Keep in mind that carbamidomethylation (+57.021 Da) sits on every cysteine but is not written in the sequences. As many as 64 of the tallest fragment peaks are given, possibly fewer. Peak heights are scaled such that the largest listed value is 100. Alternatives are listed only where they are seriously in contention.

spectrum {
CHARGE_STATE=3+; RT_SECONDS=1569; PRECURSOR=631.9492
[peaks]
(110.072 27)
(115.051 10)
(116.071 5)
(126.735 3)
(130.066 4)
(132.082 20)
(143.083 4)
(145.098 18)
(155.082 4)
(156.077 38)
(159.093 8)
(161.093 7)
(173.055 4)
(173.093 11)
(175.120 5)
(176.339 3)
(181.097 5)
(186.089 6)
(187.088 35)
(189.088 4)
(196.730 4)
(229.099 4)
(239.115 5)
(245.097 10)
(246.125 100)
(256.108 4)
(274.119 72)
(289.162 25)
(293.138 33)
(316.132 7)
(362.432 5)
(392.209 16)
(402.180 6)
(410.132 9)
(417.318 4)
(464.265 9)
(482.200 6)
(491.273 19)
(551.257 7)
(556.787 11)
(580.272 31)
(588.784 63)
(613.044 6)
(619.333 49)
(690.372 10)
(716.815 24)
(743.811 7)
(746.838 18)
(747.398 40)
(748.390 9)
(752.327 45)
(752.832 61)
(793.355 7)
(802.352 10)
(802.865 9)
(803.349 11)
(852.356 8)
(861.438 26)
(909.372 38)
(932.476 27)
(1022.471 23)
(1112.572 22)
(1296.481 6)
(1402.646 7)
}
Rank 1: SWQGDGSPM[Oxidation]ANGAGAVVHH
Conf.: 99%
Other possibilities: n/a
Modifications: oxidation on M9; Elemental formula: C79H116N26O27S; Monoisotopic mass: 1892.8224 Da; Precursor error: +1.8 ppm; Bonds covered: 12 of 18; Protein's organism: Homo sapiens; Order taken from the database: S1-W2, G4-S7, P8-M9, G14-A15
What each peak is:
imm. H: 110.07
y1: 156.08
imm. W: 159.09
int. GD: 173.06
int. QG: 186.09
int. PM[Oxidation]: 245.10
a2: 246.13
b2-H2O: 256.11
b2: 274.12
y2: 293.14
int. PM[Oxidation]A: 316.13
y3: 392.21
b3: 402.18
y4: 491.27
y12-CH4SO 2+: 556.79
y12-NH3 2+: 580.27
y12 2+: 588.78
y6: 619.33
y7: 690.37
y16 2+: 746.84
y8: 747.40
y17-NH3 2+: 802.35
y9: 861.44
y10: 932.48
y12-CH4SO: 1112.57

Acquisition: Sample origin: Homo sapiens. Fragmented by HCD.